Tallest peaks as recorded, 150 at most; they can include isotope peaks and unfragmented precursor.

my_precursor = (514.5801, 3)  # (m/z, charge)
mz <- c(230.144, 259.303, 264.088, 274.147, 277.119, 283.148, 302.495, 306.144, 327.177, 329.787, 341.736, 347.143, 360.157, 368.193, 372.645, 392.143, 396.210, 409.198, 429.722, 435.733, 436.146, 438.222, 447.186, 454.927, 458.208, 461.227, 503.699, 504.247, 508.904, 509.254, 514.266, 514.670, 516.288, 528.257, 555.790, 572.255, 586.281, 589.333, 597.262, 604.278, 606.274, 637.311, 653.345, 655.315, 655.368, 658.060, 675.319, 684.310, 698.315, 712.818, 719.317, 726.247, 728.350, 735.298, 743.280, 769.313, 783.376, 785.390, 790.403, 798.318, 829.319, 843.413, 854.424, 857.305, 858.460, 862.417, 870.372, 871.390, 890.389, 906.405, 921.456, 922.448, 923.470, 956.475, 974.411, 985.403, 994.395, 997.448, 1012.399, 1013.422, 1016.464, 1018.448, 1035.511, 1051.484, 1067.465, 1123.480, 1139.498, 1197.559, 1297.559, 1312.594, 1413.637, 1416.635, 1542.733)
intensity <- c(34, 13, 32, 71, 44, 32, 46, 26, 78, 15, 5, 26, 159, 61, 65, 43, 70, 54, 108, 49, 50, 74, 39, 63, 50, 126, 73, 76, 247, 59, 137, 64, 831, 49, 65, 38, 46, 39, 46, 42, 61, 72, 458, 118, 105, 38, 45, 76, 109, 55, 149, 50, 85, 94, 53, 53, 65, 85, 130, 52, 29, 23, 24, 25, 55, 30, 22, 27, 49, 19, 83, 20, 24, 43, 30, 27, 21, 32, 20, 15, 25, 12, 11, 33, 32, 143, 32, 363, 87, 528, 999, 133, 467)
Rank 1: KTDFEMHHNINR (99%)
Molecular formula: C65H100N22O20S
Precursor error: -1.3 ppm
Bond coverage: 8 of 11
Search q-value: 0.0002
Species: Homo sapiens
Order not fixed by the main ion series: F4-E5, N9-N11
Fragment assignments: 277.119 int FE, 327.177 y5²⁺, 392.143 int DFE, 461.227 y7²⁺, 508.904 prec-NH3³⁺, 516.288 y4, 653.345 y5, 684.310 b11²⁺, 698.315 y11-H2O²⁺, 735.298 b6-NH3, 790.403 y6, 871.390 b7-H2O, 921.456 y7, 1123.480 b9-NH3, 1197.559 y9, 1312.594 y10, 1413.637 y11

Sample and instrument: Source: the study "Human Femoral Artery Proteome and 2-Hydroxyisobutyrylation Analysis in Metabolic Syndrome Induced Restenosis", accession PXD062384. The analysed material came from Homo sapiens. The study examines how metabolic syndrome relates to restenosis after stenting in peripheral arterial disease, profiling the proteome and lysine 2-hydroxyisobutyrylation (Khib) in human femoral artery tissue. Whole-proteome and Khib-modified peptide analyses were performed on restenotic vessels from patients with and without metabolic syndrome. Protein digestion was performed with trypsin. Instrument used: timsTOF Pro. Fragments with a clear isotope pattern were recalculated as singly charged ions.